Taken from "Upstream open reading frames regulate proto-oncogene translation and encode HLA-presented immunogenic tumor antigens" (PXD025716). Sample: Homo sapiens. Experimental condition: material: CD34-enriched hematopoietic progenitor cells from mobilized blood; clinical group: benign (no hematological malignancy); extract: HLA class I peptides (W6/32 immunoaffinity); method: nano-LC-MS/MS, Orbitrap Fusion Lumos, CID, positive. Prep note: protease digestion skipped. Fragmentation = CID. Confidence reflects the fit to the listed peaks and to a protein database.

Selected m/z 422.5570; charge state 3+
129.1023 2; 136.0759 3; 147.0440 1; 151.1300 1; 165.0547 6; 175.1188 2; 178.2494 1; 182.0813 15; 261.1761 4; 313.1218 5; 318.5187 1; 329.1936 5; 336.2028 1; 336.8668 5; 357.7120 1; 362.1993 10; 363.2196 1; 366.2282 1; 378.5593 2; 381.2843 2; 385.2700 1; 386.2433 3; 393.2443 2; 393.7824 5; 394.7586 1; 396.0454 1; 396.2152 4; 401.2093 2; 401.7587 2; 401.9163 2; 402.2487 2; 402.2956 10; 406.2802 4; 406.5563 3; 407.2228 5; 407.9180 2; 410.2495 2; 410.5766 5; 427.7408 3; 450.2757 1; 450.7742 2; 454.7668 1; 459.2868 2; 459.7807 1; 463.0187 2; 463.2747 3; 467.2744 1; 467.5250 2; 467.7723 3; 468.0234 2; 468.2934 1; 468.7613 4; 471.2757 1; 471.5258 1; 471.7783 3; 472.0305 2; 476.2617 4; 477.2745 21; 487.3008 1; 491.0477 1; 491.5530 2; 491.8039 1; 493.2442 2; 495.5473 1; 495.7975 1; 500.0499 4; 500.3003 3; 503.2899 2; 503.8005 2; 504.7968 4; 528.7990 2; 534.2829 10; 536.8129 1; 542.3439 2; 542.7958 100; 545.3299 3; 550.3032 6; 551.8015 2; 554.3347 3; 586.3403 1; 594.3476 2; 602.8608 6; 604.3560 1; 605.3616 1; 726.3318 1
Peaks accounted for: y_1 +Y at 182.0813, y_2 +M at 313.1218, b_5^2 at 363.2196, b_6^2 +E at 427.7408, b_7^2 +V at 477.2745, b_8^2 +M at 542.7958, b_7-NH3^2 at 468.7613, b_8-NH3^2 at 534.2829, immonium Y at 136.0759
Leading candidate: KRFRHEVMY, firm, 99%
Calculated mass: 1264.6499 Da | Intensity explained: 46% | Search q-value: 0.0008 | Source protein: Ubiquitin carboxyl-terminal hydrolase 20 (USP20, Q9Y2K6) | Organism: Homo sapiens